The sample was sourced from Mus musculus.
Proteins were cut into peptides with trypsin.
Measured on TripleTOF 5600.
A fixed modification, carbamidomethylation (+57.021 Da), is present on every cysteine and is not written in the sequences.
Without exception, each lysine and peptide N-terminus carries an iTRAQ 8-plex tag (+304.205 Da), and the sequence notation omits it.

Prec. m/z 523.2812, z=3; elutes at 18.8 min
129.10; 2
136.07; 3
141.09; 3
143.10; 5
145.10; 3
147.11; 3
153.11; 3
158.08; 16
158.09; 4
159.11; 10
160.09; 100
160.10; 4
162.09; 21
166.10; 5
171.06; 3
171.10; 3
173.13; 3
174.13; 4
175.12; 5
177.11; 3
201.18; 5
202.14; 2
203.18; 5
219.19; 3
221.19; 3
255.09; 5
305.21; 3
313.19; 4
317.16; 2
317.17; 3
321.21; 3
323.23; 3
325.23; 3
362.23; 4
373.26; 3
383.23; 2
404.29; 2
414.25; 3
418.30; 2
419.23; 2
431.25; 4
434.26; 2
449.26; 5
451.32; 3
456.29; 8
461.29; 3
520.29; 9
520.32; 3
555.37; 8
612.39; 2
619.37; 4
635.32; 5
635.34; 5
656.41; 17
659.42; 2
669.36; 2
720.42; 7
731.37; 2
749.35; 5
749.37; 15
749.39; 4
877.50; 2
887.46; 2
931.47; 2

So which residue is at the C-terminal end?
The residue is arginine (R).

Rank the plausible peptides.
GSADNVTVM(+15.99)VVR (confidence 0.99)

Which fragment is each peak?
ion	m/z
y1-17	158.09
y1	175.12
b1	362.23
y3	373.26
b2-18	431.25
b2	449.26
y4-64	456.29
b3	520.29
y5	619.37
b4	635.32
y6-64	656.41
y6	720.42
b5-18	731.37
b5	749.37
b7-18	931.47

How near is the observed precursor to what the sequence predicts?
The deviation from the calculated m/z of 523.2854 is -7.9 ppm.

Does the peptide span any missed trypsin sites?
No, none.